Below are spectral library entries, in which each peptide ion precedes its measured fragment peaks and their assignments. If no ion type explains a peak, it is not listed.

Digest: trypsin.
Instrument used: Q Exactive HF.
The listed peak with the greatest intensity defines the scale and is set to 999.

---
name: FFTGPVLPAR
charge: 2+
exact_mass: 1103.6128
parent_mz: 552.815
mzs: [159.0762, 169.1334, 175.1187, 185.1648, 197.1283, 213.1592, 267.1486, 295.1433, 326.7108, 343.2084, 456.2924, 555.3630, 652.4134, 709.4352, 810.4824]
intensities: [39, 82, 567, 344, 92, 90, 820, 274, 262, 355, 219, 34, 533, 555, 999]
ion: ["internal TG", "internal PV-28", "y1", "internal VL-28", "internal PV", "internal VL", "a2", "b2", "y6(2+)", "y3", "y4", "y5", "y6", "y7", "y8"]
Chance of being right: 0.99

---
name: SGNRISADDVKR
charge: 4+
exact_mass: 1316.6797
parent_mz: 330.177
mzs: [159.0765, 175.1191, 201.6448, 259.1581, 303.2139, 316.6713, 328.1732, 352.1895, 391.8820, 395.7061, 402.2820, 410.8902, 415.2037, 517.3096, 528.2867, 632.3370, 703.3759]
intensities: [80, 491, 999, 180, 684, 57, 127, 53, 55, 122, 213, 551, 144, 258, 95, 329, 55]
ion: ["internal SA", "y1", "y3(2+)", "y4(2+)", "y2", "y5(2+)", "internal GNR", "y6(2+)", "y10(3+)", "y7(2+)", "y3", "y11(3+)", "b4", "y4", "b5", "y5", "y6"]
Chance of being right: 0.99